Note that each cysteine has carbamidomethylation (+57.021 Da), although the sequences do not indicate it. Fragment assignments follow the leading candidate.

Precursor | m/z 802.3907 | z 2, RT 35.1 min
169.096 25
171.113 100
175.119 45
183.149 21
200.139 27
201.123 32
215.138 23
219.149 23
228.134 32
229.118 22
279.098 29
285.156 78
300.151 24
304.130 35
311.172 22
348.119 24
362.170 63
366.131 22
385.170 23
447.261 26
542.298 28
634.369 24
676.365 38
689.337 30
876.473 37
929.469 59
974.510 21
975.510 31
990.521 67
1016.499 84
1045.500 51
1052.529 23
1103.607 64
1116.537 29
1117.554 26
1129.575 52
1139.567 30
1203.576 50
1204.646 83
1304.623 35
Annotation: 542.298 (y4); 689.337 (y5); 1045.500 (y8); 1116.537 (y9); 1203.576 (y10); 1304.623 (y11); 171.113 (b2); 300.151 (b3); 1139.567 (y10-CH4SO)
Interpretation: AVETSANELM[+15.9949]TFFK (99%)
Modifications: oxidation on M10
Calculated mass: 1602.7600 Da
Error: +4.3 ppm
Matched intensity: 24%
Backbone bonds with an ion: 7 of 13
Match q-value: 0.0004
Neutral mass: 1602.767 Da
Apparently also in the isolation window: AVNITINSIGTELTR (2+, m/z 801.45): 175.119 (y1); 285.156 (b3); 676.365 (y6); 876.473 (y8); 990.521 (y9); 1103.607 (y10); 1204.646 (y11)

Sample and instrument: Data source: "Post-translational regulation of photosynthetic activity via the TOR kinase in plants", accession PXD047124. The analysed material came from Nicotiana benthamiana. Sample details: material: leaf; treatment: biotin labelling; time: 2 h; extract: streptavidin enrichment of biotinylated proteins. The peptides come from proteins digested with trypsin. Recorded with HCD fragmentation (instrument: Q Exactive).